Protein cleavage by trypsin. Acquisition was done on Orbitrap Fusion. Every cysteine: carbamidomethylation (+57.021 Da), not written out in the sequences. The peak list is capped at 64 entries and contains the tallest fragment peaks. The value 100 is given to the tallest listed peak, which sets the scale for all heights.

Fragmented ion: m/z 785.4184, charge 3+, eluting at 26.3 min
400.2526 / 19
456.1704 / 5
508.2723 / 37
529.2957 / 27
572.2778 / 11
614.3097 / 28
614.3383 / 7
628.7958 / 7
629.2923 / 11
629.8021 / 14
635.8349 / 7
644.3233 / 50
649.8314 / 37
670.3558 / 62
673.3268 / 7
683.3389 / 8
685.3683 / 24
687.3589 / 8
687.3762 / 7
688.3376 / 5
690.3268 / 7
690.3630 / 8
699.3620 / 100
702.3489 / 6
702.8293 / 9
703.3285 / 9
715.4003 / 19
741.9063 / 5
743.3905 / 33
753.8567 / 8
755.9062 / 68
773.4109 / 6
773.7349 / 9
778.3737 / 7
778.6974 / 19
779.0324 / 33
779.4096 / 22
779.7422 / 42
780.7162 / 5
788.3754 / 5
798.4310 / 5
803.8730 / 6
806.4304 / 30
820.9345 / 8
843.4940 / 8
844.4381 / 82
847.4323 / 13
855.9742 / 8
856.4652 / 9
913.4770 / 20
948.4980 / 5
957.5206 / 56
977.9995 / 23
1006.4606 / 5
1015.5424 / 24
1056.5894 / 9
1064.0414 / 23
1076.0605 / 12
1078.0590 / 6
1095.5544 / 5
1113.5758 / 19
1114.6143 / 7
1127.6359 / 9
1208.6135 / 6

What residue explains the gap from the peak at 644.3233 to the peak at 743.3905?
Here the gap is 99.0672, a match for valine (V) with its residue mass of 99.0684.

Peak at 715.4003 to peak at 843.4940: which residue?
The difference is 128.0937, which corresponds to lysine (K), residue mass 128.0950.

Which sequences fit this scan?
KVGSETIKGDPDAVLTVDEPVGK
Conf.: 0.99
Competing matches: -

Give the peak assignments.
y_4+ 400.2526
b_10++ 508.2723
y_5+ 529.2957
b_12++ 614.3097
y_6+ 644.3233
b_13++ 649.8314
y_13++ 670.3558
b_14-H2O++ 690.3630
b_14++ 699.3620
b_7+ 715.4003
y_7+ 743.3905
b_15++ 755.9062
prec-H2O+++ 779.4096
prec-NH3+++ 779.7422
b_16++ 806.4304
b_8+ 843.4940
y_8+ 844.4381
b_18++ 913.4770
y_9+ 957.5206
b_19++ 977.9995
b_10+ 1015.5424
y_10+ 1056.5894
y_21++ 1064.0414
b_21++ 1076.0605
b_11-NH3+ 1095.5544
y_22++ 1113.5758
y_11+ 1127.6359

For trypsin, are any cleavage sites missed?
Missed cleavages: 2; C-terminal to K1 and K8.